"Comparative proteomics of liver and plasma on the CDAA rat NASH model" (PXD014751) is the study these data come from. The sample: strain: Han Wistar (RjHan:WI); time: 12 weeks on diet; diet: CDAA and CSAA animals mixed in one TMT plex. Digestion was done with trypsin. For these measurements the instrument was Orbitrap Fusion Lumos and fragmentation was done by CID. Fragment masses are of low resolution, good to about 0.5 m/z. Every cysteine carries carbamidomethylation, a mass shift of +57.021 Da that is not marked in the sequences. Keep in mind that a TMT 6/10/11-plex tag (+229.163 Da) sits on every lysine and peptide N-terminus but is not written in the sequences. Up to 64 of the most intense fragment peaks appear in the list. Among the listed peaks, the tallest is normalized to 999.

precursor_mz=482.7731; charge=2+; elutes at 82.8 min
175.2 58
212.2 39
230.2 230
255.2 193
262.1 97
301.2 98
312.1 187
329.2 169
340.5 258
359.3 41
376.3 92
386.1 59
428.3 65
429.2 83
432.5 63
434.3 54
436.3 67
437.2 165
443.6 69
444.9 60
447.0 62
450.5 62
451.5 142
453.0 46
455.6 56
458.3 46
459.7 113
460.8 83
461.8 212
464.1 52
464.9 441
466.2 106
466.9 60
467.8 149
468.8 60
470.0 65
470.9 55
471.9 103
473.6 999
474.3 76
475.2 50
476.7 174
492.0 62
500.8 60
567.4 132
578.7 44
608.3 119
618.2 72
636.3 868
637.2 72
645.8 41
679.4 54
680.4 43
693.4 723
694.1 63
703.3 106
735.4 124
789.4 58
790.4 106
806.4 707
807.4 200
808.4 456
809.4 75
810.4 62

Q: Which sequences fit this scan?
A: VGSYGPR
Reliability: firm

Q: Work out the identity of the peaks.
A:
473.6: p-H2O++
636.3: y6
693.4: b5
255.2: y2-NH3
312.1: y3-NH3
329.2: y3 or b1
608.3: a4
790.4: b6
301.2: a1
637.2: y6 isotope
175.2: y1

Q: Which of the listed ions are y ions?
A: y1 and y6.